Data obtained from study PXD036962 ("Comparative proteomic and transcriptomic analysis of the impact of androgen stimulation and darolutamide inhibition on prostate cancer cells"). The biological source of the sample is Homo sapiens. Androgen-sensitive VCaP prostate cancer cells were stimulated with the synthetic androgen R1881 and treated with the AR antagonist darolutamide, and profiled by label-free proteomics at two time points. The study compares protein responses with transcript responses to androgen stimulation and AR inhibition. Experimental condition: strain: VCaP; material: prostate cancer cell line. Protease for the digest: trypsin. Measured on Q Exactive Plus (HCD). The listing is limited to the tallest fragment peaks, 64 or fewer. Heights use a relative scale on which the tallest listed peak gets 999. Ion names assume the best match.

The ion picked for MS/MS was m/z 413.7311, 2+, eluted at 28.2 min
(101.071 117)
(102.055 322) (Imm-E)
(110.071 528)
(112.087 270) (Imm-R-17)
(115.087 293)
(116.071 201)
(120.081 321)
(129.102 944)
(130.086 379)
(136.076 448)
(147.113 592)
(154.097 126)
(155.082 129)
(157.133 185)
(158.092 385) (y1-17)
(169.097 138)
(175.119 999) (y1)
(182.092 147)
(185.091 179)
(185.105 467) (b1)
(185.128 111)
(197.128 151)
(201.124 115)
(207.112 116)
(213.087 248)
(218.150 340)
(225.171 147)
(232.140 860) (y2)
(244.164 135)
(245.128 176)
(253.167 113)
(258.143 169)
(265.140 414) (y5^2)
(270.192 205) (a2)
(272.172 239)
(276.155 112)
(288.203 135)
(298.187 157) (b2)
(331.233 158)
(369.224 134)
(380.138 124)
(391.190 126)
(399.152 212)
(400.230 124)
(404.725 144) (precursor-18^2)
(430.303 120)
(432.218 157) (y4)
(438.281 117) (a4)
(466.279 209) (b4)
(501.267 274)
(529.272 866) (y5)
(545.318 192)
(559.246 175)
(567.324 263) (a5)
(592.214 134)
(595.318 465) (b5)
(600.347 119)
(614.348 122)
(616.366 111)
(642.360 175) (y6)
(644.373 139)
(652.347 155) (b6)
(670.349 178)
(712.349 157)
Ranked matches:
1. [+27.9949]-RIPAEGR 85%
Calculated mass: 825.4457 Da
Precursor error: +2.4 ppm
Share of listed intensity explained: 41%
Cleavages seen: 6 of 6
Source protein: Glyoxylate reductase/hydroxypyruvate reductase (GRHPR, Q9UBQ7)
Residues: 14-20
Neutral mass: 825.448 Da
Order taken from the database: none